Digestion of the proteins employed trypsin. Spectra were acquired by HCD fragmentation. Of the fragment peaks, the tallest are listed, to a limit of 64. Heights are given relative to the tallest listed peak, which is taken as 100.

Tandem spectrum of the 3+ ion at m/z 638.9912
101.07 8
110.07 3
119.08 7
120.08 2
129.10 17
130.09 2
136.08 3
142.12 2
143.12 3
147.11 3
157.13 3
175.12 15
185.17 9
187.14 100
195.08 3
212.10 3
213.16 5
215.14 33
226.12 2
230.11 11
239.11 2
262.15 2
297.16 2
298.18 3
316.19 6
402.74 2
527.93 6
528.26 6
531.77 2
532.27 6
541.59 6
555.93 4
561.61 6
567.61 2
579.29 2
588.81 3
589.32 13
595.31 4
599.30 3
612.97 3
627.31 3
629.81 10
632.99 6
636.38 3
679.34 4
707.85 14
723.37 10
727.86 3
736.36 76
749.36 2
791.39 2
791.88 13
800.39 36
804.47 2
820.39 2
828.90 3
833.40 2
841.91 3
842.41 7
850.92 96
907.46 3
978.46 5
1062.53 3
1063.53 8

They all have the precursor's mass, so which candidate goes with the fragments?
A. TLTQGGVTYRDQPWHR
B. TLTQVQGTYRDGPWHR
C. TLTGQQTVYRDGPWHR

Option A.

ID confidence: 99%
Matched peaks:
  187.14 a2
  850.92 y14²⁺
  736.36 y12²⁺
  800.39 y13²⁺
  215.14 b2
  175.12 y1
  707.85 y11²⁺
  791.88 y13-NH3²⁺
  230.11 int TQ
  629.81 y9²⁺
  723.37 y5
  101.07 Q immonium
  842.41 y14-NH3²⁺
  632.99 p-H2O³⁺
  316.19 b3
  679.34 y10²⁺
  595.31 y4
  110.07 H immonium
  212.10 int TQ-H2O
  136.08 Y immonium
  298.18 b3-H2O
  727.86 y12-NH3²⁺
  841.91 y14-H2O²⁺
  907.46 y15²⁺
  567.61 y14³⁺
  791.39 y13-H2O²⁺
  226.12 int QP
  579.29 y8²⁺
  820.39 y6-H2O